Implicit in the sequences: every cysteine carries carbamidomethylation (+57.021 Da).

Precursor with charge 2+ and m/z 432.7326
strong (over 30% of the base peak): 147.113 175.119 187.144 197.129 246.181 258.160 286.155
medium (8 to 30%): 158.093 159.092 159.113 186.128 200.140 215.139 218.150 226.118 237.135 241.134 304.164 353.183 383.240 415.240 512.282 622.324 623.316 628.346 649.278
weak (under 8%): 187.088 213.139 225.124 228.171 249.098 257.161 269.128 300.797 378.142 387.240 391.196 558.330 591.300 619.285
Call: (-18.01)-ELQEHVK (low); else (-18.01)-EIQEHVK (very low)
The I/L forms fit the peaks equally well.
Neutral mass: 863.451 Da
Peak labels (first sequence):
147.113	y1
197.129	a2
246.181	y2
512.282	y4
623.316	y5-NH3
383.240	y3
353.183	b3
225.124	b2
228.171	y2-H2O
619.285	b5

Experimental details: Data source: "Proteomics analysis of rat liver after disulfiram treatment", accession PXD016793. Organism of origin: Rattus norvegicus. Sample conditions: strain: Sprague-Dawley; material: liver; treatment: none (standard diet alone); dose: 0 mg/kg body weight; medium: standard diet; time: 12 weeks. The proteins had been digested by trypsin. Instrument: Q Exactive, HCD.